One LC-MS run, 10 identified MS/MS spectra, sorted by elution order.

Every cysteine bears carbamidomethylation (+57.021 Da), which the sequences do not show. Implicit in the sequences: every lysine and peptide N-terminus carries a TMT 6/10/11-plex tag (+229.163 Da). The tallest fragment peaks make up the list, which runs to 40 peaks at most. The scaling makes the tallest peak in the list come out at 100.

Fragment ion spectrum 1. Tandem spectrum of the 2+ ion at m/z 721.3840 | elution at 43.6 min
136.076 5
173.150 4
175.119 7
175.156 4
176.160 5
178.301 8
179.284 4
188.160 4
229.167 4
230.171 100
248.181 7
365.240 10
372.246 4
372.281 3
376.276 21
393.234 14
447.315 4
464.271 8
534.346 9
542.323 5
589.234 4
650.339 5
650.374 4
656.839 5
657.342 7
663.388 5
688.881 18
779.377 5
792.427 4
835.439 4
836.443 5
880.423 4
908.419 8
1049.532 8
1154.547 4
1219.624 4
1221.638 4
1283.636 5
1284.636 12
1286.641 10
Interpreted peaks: y1 at 376.276, y2 at 447.315, y3 at 534.346, y4 at 663.388, y5 at 792.427, y8 at 1049.532, b1 at 393.234, b2 at 464.271, b4 at 650.339, b5 at 779.377, b6 at 908.419, a1 at 365.240, a6 at 880.423, imm(Y) at 136.076, tag ion at 230.171
ID: YAGEEESAK
Certainty: 99%
Runners-up: none

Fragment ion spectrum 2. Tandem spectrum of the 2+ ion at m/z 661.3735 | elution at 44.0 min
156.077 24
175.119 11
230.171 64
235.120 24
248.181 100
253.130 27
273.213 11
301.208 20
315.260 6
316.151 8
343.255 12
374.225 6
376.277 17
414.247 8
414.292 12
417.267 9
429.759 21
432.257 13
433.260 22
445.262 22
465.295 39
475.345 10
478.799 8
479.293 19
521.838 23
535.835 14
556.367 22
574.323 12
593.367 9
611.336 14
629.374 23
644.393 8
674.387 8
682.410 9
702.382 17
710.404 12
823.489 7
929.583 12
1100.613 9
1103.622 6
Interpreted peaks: y1 at 376.277, b1 at 301.208, b2 at 414.292, b3 at 574.323, b4 at 702.382, y3-64 at 556.367, a1 at 273.213, a4 at 674.387, prec-64(2+) at 629.374, tag ion at 230.171
ID: ALCQPM[Oxidation]K
Certainty: 90%
Runners-up: none

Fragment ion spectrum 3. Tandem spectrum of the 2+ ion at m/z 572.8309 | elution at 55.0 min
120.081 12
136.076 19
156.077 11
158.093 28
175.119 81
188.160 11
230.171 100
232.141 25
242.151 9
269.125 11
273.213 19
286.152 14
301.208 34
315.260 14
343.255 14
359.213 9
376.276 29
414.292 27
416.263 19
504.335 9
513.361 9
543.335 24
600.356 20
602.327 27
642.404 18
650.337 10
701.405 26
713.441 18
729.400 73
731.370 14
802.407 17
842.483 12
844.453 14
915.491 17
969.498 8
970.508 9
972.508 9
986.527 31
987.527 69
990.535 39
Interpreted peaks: y1 at 175.119, y3 at 416.263, y5 at 602.327, y6 at 731.370, y7 at 844.453, b1 at 301.208, b2 at 414.292, b3 at 543.335, b4 at 600.356, b5 at 729.400, b6 at 842.483, y1-17 at 158.093, y2-17 at 286.152, a1 at 273.213, a5 at 701.405, LQ internal at 242.151, tag ion at 230.171
ID: ALEGELQR
Certainty: 99%
Runners-up: none

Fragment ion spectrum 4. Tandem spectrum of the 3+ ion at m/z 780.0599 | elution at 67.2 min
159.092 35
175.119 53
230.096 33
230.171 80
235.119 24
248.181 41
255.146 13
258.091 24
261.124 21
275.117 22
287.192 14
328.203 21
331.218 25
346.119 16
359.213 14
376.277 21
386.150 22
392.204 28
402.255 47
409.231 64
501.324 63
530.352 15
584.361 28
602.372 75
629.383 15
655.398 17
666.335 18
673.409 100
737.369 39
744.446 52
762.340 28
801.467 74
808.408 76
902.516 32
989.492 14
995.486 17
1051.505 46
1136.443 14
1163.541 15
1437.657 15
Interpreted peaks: y1 at 175.119, y3 at 409.231, y5 at 666.335, y6 at 737.369, y7 at 808.408, y9 at 1051.505, b1 at 331.218, b2 at 402.255, b3 at 501.324, b4 at 602.372, b5 at 673.409, b6 at 744.446, b7 at 801.467, b8 at 902.516, y3-17 at 392.204, y4-17(2+) at 261.124, b4-18 at 584.361, b5-18 at 655.398, PC-28 internal at 230.096, PH internal at 235.119, PC internal at 258.091, CQG internal at 346.119, PCQ internal at 386.150, imm(W) at 159.092, tag ion at 230.171
ID: TAVTAAGTPCQGWAAQEPHR
Certainty: 99%
Runners-up: none

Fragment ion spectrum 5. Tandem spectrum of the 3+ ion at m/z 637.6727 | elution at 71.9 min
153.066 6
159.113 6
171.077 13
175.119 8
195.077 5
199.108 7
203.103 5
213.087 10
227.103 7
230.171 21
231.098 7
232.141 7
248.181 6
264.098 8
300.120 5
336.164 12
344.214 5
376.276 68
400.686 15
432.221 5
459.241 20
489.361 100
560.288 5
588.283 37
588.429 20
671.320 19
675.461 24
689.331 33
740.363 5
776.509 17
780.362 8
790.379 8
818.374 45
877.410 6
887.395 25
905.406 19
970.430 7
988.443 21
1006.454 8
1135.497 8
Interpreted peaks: y1 at 376.276, y2 at 489.361, y3 at 588.429, y4 at 675.461, y5 at 776.509, b1 at 344.214, b2 at 459.241, b3 at 588.283, b4 at 689.331, b5 at 818.374, b6 at 905.406, b7 at 1006.454, b8 at 1135.497, b4-18 at 671.320, b6-18 at 887.395, b7-18 at 988.443, a3 at 560.288, a5 at 790.379, a6 at 877.410, ET-28 internal at 203.103, ET-18 internal at 213.087, ET internal at 231.098, tag ion at 230.171
ID: NDETESTETSVLK
Certainty: 99%
Runners-up: none

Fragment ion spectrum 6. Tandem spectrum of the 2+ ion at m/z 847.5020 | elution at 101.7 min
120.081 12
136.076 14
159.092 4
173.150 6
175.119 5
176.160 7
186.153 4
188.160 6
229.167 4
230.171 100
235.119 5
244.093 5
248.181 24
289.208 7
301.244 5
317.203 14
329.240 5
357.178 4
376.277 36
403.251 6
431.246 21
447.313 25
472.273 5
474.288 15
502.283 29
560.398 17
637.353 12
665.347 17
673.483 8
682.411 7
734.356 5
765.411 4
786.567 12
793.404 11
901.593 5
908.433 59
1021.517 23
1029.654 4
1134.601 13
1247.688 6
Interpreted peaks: y1 at 376.277, y2 at 447.313, y3 at 560.398, y4 at 673.483, y5 at 786.567, y6 at 901.593, y7 at 1029.654, b1 at 317.203, b2 at 431.246, b3 at 502.283, b4 at 665.347, b5 at 793.404, b6 at 908.433, b7 at 1021.517, b8 at 1134.601, b9 at 1247.688, a1 at 289.208, a2 at 403.251, a3 at 474.288, a4 at 637.353, a5 at 765.411, QD internal at 244.093, QDL internal at 357.178, imm(Y) at 136.076, tag ion at 230.171
ID: SNAYQDLLLAK
Certainty: 99%
Runners-up: none

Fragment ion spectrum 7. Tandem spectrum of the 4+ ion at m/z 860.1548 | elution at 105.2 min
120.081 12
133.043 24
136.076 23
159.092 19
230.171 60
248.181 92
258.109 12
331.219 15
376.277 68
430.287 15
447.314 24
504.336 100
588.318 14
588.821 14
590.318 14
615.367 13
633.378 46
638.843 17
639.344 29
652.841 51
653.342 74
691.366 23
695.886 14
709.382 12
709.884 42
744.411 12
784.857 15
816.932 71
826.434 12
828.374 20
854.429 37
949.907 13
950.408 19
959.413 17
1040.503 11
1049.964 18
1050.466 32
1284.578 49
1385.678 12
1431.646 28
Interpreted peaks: y1 at 376.277, y2 at 447.314, y3 at 504.336, y4 at 633.378, b1 at 331.219, b2 at 430.287, b3 at 590.318, b4 at 691.366, b5 at 854.429, b6 at 1040.503, b8 at 1284.578, b9 at 1431.646, b10(2+) at 784.857, b11(2+) at 828.374, y4-18 at 615.367, y5-17 at 744.411, b13-18(2+) at 949.907, b15-18(2+) at 1049.964, a5 at 826.434, QE internal at 258.109, imm(F) at 120.081, imm(C(cam)) at 133.043, imm(Y) at 136.076, imm(W) at 159.092, tag ion at 230.171, b13-18(2+) isotope at 950.408, b15-18(2+) isotope at 1050.466
ID: TVCTYWEDFHSCTVTALTDCQEGAK
Certainty: 99%
Runners-up: none

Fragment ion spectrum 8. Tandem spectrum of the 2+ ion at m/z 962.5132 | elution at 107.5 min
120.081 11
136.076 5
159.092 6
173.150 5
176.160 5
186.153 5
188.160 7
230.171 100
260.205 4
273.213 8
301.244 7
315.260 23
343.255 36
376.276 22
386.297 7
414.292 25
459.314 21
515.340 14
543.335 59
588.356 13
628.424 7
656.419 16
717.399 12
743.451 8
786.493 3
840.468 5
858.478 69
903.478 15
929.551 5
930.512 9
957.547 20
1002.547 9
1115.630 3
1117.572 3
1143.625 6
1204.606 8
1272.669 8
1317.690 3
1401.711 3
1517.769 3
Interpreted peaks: y1 at 376.276, b1 at 343.255, b2 at 414.292, b3 at 543.335, b4 at 656.419, b5 at 743.451, b6 at 858.478, b7 at 957.547, b8 at 1143.625, b9 at 1272.669, b10 at 1401.711, y2-64 at 459.314, y3-64 at 588.356, y4-64 at 717.399, y5-64 at 903.478, y6-64 at 1002.547, y7-64 at 1117.572, y8-64 at 1204.606, y9-64 at 1317.690, y11-64 at 1517.769, b6-18 at 840.468, a1 at 315.260, a2 at 386.297, a3 at 515.340, a4 at 628.424, a7 at 929.551, a8 at 1115.630, prec-64(2+) at 930.512, imm(W) at 159.092, tag ion at 230.171
ID: LAEISDVWEEM[Oxidation]K
Certainty: 99%
Runners-up: none

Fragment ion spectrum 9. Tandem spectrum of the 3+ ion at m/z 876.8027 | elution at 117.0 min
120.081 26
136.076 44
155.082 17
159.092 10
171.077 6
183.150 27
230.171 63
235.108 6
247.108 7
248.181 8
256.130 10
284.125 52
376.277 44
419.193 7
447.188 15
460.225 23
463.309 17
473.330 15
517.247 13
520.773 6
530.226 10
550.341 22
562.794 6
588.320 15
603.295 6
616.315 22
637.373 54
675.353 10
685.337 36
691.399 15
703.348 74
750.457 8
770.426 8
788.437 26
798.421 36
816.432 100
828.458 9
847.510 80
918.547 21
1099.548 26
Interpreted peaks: y1 at 376.277, y2 at 463.309, y3 at 550.341, y4 at 637.373, y5 at 750.457, y6 at 847.510, y7 at 918.547, b2 at 460.225, b3 at 517.247, b4 at 616.315, b5 at 703.348, b6 at 816.432, b9 at 1099.548, b5-18 at 685.337, b6-18 at 798.421, a4 at 588.320, a5 at 675.353, a6 at 788.437, PG internal at 155.082, SF internal at 235.108, PGE internal at 284.125, PGEY internal at 447.188, imm(F) at 120.081, imm(Y) at 136.076, tag ion at 230.171
ID: DDGVSIPGEYTSFLAPISSSK
Certainty: 99%
Runners-up: none

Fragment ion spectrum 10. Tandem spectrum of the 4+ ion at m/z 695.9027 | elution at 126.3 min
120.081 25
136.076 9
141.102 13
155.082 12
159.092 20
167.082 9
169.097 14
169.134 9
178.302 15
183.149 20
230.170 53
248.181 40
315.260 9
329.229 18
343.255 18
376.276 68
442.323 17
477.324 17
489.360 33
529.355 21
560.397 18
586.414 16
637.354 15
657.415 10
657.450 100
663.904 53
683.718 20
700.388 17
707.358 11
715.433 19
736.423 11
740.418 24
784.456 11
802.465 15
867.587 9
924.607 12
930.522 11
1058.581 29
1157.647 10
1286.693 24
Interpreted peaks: y1 at 376.276, y2 at 489.360, y3 at 560.397, y4 at 657.450, y4(2+) at 329.229, y6 at 867.587, y7 at 924.607, b1 at 343.255, b2 at 442.323, b3 at 529.355, b4 at 715.433, b5 at 802.465, b6 at 930.522, b8 at 1058.581, b9 at 1157.647, b10 at 1286.693, b5-18 at 784.456, a1 at 315.260, PA-28 internal at 141.102, GP internal at 155.082, PA internal at 169.097, imm(W) at 159.092, tag ion at 230.170
ID: IVSWSQAGVEPSVMGVGPIPAIK
Certainty: 99%
Runners-up: none

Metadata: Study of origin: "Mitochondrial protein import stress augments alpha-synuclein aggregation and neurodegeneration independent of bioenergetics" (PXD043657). The sample is from Mus musculus. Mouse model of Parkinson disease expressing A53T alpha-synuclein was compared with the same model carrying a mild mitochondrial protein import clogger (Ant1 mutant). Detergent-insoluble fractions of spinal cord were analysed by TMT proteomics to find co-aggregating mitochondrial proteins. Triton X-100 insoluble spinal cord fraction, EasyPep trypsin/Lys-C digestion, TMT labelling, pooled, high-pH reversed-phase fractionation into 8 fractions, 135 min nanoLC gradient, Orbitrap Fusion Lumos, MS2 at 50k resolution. Sample details: material: spinal cord, Triton X-100 insoluble fraction; extract: 0.5% Triton X-100 insoluble fraction. Protease: trypsin. Tandem mass spectra were obtained on Orbitrap Fusion Lumos.